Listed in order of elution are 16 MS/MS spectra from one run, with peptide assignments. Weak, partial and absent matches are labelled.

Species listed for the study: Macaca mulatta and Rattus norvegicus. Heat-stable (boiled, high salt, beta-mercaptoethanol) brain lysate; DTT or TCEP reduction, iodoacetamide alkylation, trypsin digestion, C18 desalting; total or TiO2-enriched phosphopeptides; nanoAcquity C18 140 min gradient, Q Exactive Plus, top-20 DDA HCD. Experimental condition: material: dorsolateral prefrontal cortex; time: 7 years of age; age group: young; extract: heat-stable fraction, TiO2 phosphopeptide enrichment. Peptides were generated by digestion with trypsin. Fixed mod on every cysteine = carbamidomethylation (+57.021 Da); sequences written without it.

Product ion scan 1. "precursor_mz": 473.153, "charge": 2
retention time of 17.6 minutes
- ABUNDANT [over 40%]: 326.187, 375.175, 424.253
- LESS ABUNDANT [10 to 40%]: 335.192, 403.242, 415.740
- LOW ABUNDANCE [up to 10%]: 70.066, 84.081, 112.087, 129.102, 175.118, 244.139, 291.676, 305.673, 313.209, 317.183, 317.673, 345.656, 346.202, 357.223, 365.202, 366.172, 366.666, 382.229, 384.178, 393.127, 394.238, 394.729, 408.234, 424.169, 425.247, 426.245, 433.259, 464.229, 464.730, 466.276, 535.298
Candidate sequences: none found
Observed mass: 944.291 Da

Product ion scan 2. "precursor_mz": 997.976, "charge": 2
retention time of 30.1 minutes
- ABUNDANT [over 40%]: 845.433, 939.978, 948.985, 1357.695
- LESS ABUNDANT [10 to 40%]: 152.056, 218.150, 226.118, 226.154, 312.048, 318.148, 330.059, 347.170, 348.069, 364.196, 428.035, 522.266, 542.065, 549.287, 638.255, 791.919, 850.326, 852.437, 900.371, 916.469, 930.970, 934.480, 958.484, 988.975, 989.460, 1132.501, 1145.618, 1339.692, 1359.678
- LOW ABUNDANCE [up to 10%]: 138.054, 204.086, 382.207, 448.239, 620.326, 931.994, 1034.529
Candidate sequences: {"SASS[+79.9663]PKPDTKAPQATTEAK": "moderate", "S[+79.9663]ASSPKPDTKAPQATTEAK": "very low", "SAS[+79.9663]SPKPDTKAPQATTEAK": "very low"}
Localization is not certain.
Observed mass: 1993.937 Da
Peak annotations, assuming the first: 218.150 -> y2; 448.239 -> y4; 549.287 -> y5; 620.326 -> y6; 845.433 -> y8; 916.469 -> y9; 1145.618 -> y11; 1357.695 -> y13; 791.919 -> y15²⁺; 638.255 -> b6; 850.326 -> b8; 1339.692 -> y13-H2O; 1132.501 -> b11-H2O; 948.985 -> parent-H3PO4²⁺; 988.975 -> parent-H2O²⁺; 989.460 -> parent-NH3²⁺; 226.118 -> internal PQ; 226.154 -> internal PK

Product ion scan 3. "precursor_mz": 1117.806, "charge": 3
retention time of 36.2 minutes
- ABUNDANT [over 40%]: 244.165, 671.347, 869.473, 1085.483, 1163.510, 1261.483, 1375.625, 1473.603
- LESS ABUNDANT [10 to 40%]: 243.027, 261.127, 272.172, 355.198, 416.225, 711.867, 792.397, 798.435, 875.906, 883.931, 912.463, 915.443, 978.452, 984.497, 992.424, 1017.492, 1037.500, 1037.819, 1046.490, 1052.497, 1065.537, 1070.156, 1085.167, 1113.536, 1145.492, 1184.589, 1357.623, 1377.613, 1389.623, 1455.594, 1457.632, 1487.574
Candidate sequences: none found
Observed mass: 3350.396 Da

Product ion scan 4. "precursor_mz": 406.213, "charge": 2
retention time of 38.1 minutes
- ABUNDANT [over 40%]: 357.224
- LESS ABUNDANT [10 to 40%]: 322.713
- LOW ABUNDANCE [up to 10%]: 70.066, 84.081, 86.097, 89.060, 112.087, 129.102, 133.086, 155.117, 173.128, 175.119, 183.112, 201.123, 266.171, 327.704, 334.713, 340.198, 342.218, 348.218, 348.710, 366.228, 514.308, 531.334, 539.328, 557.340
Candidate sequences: no reliable match
Observed mass: 810.411 Da

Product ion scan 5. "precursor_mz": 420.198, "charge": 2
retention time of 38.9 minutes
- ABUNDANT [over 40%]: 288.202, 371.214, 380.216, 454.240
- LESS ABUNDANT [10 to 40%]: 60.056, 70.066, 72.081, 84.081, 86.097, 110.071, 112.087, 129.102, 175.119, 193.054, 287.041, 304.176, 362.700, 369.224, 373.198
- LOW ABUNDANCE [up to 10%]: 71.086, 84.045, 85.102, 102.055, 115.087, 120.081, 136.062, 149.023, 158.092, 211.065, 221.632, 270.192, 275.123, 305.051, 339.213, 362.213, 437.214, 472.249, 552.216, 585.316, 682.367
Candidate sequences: not identified
Observed mass: 838.381 Da

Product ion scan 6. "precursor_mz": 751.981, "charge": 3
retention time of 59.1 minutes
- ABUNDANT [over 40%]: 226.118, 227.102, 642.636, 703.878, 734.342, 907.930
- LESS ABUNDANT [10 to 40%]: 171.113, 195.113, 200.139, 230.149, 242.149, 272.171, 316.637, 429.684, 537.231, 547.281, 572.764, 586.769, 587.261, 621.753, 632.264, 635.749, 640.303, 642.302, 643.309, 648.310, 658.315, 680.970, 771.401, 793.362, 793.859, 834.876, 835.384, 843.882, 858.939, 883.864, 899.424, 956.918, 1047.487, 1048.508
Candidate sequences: no peptide assigned
Observed mass: 2252.921 Da

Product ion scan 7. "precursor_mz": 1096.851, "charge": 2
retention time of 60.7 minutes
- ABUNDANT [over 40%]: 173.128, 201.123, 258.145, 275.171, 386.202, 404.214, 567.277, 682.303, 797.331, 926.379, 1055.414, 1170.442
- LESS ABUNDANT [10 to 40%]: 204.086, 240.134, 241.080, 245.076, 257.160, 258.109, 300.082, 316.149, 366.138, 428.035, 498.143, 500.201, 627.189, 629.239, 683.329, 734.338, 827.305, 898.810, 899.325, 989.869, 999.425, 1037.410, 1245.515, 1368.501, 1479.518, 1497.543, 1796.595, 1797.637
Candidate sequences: unidentified
Observed mass: 2191.687 Da

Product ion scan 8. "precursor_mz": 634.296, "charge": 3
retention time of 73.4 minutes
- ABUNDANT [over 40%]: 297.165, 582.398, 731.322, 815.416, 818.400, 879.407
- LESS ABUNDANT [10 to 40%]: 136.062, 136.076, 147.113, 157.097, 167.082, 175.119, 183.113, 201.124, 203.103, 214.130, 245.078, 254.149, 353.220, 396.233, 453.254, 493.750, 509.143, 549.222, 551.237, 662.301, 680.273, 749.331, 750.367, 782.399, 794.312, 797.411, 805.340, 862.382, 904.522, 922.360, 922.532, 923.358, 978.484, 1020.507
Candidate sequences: no peptide assigned
Observed mass: 1899.866 Da

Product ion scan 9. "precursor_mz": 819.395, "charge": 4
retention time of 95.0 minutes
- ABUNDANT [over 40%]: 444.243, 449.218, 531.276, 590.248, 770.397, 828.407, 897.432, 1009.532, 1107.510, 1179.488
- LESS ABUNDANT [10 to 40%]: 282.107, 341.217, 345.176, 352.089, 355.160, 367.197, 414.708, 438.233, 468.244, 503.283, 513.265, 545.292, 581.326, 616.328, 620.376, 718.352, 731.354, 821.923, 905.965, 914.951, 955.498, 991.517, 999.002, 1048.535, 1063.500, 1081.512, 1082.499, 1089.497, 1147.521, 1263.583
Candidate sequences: no peptide assigned
Observed mass: 3273.551 Da

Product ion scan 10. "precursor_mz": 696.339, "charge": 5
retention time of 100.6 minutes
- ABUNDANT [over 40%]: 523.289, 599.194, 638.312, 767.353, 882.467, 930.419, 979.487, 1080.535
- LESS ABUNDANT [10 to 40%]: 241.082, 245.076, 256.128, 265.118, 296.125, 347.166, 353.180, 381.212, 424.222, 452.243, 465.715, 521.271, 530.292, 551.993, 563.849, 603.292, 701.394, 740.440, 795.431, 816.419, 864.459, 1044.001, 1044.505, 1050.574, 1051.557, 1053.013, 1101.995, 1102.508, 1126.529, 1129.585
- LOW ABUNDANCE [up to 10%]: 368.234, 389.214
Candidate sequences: {"AKTQTPPASPAPQPTEERLPSS[+79.9663]PVYEDAASFK": "low", "AKTQTPPASPAPQPTEERLPS[+79.9663]SPVYEDAASFK": "very low", "AKTQTPPASPAPQPT[+79.9663]EERLPSSPVYEDAASFK": "very low"}
Localization is not certain.
Observed mass: 3476.659 Da
Peak annotations, assuming the first: 381.212 -> y3; 452.243 -> y4; 523.289 -> y5; 638.312 -> y6; 767.353 -> y7; 930.419 -> y8; 465.715 -> y8²⁺; 1126.529 -> y10; 1101.995 -> y19²⁺; 530.292 -> b5; 795.431 -> b8; 882.467 -> b9; 1050.574 -> b11; 1053.013 -> y19-H3PO4²⁺; 389.214 -> b8-H2O²⁺; 864.459 -> b9-H2O; 1129.585 -> b12-H2O; 245.076 -> internal ED; 256.128 -> internal PAS; 353.180 -> internal PPAS; 521.271 -> internal PPASPA

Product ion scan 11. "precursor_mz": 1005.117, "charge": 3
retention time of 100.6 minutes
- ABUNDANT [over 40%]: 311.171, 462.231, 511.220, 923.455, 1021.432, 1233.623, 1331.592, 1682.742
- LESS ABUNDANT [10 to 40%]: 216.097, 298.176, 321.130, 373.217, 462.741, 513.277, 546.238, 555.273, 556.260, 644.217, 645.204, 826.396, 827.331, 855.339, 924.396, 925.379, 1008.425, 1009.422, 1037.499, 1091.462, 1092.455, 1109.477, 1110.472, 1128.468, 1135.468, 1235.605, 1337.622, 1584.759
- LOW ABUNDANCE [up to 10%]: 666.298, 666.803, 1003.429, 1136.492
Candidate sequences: unidentified
Observed mass: 3012.329 Da

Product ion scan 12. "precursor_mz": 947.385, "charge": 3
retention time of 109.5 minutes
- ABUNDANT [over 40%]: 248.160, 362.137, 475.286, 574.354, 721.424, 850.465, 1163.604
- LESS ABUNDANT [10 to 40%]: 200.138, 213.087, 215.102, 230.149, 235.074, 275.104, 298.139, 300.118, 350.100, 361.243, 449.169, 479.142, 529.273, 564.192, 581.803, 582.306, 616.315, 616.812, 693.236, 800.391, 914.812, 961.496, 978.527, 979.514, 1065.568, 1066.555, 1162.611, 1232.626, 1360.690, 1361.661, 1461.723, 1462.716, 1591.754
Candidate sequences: no confident match
Observed mass: 2839.133 Da

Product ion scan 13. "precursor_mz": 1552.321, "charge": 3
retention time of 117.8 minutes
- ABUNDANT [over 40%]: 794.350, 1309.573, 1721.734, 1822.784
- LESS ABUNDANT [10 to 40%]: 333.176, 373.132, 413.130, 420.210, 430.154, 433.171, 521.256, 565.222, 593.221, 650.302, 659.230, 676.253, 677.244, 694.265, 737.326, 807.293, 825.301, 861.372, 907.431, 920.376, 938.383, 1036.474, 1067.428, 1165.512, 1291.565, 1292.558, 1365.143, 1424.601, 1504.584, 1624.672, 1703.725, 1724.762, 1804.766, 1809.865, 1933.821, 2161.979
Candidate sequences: no peptide assigned
Observed mass: 4653.941 Da

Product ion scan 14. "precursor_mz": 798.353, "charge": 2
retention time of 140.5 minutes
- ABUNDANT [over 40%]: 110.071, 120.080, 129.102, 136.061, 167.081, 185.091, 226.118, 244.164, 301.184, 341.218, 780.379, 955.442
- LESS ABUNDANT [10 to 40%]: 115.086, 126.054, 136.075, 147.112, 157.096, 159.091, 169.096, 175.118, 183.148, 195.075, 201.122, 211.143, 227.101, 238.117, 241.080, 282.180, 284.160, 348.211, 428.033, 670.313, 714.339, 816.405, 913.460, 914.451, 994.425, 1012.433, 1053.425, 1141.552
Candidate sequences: unidentified
Observed mass: 1594.691 Da

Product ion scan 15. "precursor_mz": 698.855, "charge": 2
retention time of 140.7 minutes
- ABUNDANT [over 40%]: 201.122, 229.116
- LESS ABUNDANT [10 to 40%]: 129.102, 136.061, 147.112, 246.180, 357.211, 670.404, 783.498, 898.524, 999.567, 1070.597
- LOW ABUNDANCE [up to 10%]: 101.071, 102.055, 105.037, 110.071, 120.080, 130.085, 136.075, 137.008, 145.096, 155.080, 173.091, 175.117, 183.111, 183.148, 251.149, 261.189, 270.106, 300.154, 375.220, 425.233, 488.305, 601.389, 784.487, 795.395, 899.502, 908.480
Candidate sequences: {"DLATDLS[+79.9663]LIEVK": "very high"}
PTMs: phosphorylation on S7
Observed mass: 1395.695 Da
Peak annotations: 147.112 -> y1; 246.180 -> y2; 375.220 -> y3; 488.305 -> y4; 601.389 -> y5; 229.116 -> b2; 300.154 -> b3; 129.102 -> y1-H2O; 130.085 -> y1-NH3; 357.211 -> y3-H2O; 670.404 -> y6-H3PO4; 783.498 -> y7-H3PO4; 898.524 -> y8-H3PO4; 999.567 -> y9-H3PO4; 1070.597 -> y10-H3PO4; 201.122 -> a2; 145.096 -> internal AT-CO; 155.080 -> internal AT-H2O; 173.091 -> internal AT; 102.055 -> Imm-E

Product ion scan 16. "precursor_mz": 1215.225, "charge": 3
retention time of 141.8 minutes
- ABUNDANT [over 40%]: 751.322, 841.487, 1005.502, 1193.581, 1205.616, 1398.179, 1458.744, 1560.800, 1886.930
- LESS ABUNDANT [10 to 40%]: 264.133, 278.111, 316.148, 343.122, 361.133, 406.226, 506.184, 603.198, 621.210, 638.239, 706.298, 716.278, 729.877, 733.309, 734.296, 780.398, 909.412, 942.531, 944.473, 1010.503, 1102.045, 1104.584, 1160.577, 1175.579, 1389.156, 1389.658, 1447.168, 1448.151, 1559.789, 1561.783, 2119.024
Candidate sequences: {"SGSEYNLPTFMSLYS[+79.9663]PTETPSGSSTTPSSGRPLK": "moderate", "SGSEYNLPTFMS[+79.9663]LYSPTETPSGSSTTPSSGRPLK": "very low"}
Localization is not certain.
Observed mass: 3642.653 Da
Peak annotations, assuming the first: 841.487 -> y8; 942.531 -> y9; 1458.744 -> y15; 729.877 -> y15²⁺; 1559.789 -> y16; 780.398 -> y16²⁺; 1886.930 -> y19; 1447.168 -> y27²⁺; 361.133 -> b4; 638.239 -> b6; 751.322 -> b7; 2119.024 -> y21-H3PO4; 1398.179 -> y27-H3PO4²⁺; 343.122 -> b4-H2O; 506.184 -> b5-H2O; 621.210 -> b6-NH3; 733.309 -> b7-H2O; 734.296 -> b7-NH3; 278.111 -> internal YN; 1560.800 -> y16 13C